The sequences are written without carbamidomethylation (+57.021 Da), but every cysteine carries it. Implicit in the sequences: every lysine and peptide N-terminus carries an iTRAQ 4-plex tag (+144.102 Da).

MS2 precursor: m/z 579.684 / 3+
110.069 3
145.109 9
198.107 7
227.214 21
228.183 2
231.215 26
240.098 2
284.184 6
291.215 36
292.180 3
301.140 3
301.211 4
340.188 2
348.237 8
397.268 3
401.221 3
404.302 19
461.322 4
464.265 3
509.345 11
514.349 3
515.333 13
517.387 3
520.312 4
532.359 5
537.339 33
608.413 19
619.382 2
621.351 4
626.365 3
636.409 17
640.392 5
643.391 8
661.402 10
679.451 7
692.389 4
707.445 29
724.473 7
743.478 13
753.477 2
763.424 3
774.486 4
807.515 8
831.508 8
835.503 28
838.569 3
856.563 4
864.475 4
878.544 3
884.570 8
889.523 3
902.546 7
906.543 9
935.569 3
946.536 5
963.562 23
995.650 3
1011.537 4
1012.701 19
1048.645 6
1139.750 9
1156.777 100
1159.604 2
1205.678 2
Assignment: RVHVAQAGLEQLK
Confidence: 99%
Formula: C71[13C]6H133N23[15N]2O20
Theoretical neutral mass: 1736.0301 Da
Cleavages seen: 11 of 12
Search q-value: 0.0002
Measured neutral mass: 1736.030 Da
Order taken from the database: V2-H3
Explained peaks:
- tag ion, 145.109
- y(1), 291.215
- b(1), 301.211
- y(2), 404.302
- a(3), 509.345
- y(3)-H2O, 514.349
- y(3)-NH3, 515.333
- b(3)-NH3, 520.312
- y(3), 532.359
- b(3), 537.339
- a(4), 608.413
- b(4)-NH3, 619.382
- b(4), 636.409
- y(4)-H2O, 643.391
- y(4), 661.402
- a(5), 679.451
- b(5), 707.445
- y(5), 774.486
- a(6), 807.515
- y(6), 831.508
- b(6), 835.503
- a(7), 878.544
- y(7), 902.546
- b(7), 906.543
- a(8), 935.569
- b(8)-NH3, 946.536
- b(8), 963.562
Apparently also in the isolation window: FTAACLGK, charge 2, m/z 578.33; its peaks: y(2) 348.237, y(3) 461.322, b(3) 464.265, y(4) 621.351, y(5) 692.389, y(6) 763.424, y(7) 864.475

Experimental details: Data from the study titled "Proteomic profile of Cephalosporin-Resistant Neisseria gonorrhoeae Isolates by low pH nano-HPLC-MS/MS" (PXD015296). The origin of the sample is Neisseria gonorrhoeae. Sample conditions: material: cells; medium: GC agar; time: 20 h growth; extract: whole-cell lysate, tryptic peptides; itraq channels: reference strain ATCC 49226 (114) and three cephalosporin-resistant clinical isolates (115, 116, 117). Proteins were subjected to digestion with trypsin. Mass spectrometer: Q Exactive.